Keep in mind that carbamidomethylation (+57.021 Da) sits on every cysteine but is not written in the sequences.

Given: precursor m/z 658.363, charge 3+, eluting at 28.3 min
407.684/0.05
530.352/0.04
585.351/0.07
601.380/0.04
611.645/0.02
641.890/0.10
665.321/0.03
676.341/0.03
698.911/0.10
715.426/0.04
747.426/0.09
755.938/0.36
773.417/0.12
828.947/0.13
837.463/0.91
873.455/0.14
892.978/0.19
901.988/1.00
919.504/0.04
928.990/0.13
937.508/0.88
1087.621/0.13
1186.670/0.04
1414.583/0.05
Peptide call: VAEYNNIRGQLNAINRK, probability 0.99
Modifications: none
Formula: C84H141N29O26
Calculated mass: 1972.0603 Da
Bonds covered: 9 of 16
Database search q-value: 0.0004
Fragment ions:
  585.35 y10^2
  601.38 y5
  641.89 y11^2
  698.91 y12^2
  715.43 y6
  747.43 y13-17^2
  755.94 y13^2
  828.95 y14-17^2
  837.46 y14^2
  892.98 y15-18^2
  901.99 y15^2
  928.99 y16-17^2
  937.51 y16^2

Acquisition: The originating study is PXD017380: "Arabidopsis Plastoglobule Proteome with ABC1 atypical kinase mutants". Organism: Arabidopsis thaliana. Recorded for this sample: strain: Col-0; time: 2.5 weeks growth; medium: soil, 16 hour photoperiod. Peptides were produced with trypsin as the protease. Instrument for these spectra: Q Exactive.